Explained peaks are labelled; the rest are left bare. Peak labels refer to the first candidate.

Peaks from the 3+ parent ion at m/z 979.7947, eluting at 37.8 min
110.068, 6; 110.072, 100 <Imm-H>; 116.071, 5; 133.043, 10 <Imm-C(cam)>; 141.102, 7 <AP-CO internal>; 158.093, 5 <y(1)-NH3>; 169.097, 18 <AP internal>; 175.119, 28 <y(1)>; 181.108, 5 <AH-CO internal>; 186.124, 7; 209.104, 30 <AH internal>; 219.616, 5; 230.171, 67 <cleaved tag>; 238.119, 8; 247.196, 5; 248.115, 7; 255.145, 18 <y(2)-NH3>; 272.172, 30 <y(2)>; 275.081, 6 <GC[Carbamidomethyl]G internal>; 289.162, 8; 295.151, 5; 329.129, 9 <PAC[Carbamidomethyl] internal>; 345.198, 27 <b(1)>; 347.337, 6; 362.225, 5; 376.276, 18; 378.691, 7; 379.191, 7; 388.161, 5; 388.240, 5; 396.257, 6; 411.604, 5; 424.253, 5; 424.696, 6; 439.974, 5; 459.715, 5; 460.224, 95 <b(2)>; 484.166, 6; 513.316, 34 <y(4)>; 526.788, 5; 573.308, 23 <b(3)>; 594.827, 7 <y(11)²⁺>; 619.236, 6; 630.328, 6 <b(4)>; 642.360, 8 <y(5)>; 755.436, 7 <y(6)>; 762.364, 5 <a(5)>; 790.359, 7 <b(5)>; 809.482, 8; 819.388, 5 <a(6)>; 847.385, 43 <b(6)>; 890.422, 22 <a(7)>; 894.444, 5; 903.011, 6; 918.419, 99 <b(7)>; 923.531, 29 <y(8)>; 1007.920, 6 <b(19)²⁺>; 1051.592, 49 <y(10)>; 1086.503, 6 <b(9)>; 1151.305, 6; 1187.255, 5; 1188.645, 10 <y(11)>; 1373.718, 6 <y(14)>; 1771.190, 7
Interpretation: [TMT6plex]-DDIGC[Carbamidomethyl]GAPAC[Carbamidomethyl]SAC[Carbamidomethyl]GGAHAGPALELQPR 99%
Modifications: a TMT 6/10/11-plex tag on the N-terminus, carbamidomethylation on C5, carbamidomethylation on C10 and carbamidomethylation on C13
Calculated mass: 2936.3530 Da
Explained intensity: 81%
Backbone bonds with an ion: 17 of 26
Protein: Exosome complex exonuclease RRP44 (Dis3, Q9CSH3)
Protein positions: 27-53
Organism: Mus musculus
Observed mass: 2936.362 Da
Order not shown by the fragments: P8-A9, C10-C13, G14-A16, A18-G19, P20-A21, L24-Q25

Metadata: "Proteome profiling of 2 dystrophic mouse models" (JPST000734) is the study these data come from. Material from Mus musculus was analysed. Proteome profiling of tibialis anterior muscle from wild-type C57BL/6 mice and two dystrophin-deficient Duchenne muscular dystrophy models (mdx and mdx52) at three ages, with three mice per group. Each age was analysed as one TMT10 set containing all three genotypes, then fractionated by peptide isoelectric focusing. Conditions of this sample: strain: C57BL/6 background; material: tibialis anterior muscle; health: mixed: healthy and Duchenne muscular dystrophy models; time: 80 weeks of age; multiplexed genotypes: wild type, mdx, mdx52 (3 mice each); fraction: IEF fraction 44. Cleaved with trypsin. Instrument: Q Exactive, HCD.